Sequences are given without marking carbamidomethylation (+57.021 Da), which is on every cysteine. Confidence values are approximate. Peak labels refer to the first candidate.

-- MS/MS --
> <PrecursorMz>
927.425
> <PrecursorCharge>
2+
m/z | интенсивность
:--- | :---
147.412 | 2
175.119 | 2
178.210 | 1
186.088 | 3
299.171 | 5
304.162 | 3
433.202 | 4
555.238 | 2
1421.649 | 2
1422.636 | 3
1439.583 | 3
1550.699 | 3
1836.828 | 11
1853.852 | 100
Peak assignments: 175.119: y1 | 304.162: y2 | 433.202: y3 | 555.238: y9++ | 186.088: b2 | 299.171: b3 | 1421.649: b13 | 1550.699: b14 | 1439.583: y12-NH3 | 1853.852: parent
Best hit: NALVAFECGTSRDEER
Reliability: 90%
Monoisotopic mass: 1852.8374 Da | Explained intensity: 88% | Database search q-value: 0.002 | Protein match: Inositol-1-monophosphatase (LOC113492218, A0A7E5VAT8) | Protein positions: 155-170 | Stretches of unproven order: N1-A2, V4-E7, C8-D13

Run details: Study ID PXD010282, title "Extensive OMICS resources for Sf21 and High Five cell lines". Species in the dataset: Spodoptera frugiperda and Trichoplusia ni. The sample: strain: High Five; material: cells; extract: tryptic peptides, high pH reversed-phase prefractionated; method: MaxQuant Andromeda peak list, HCD FTMS. Digested with trypsin. Charge deconvolution was applied to those fragments whose charge was readable.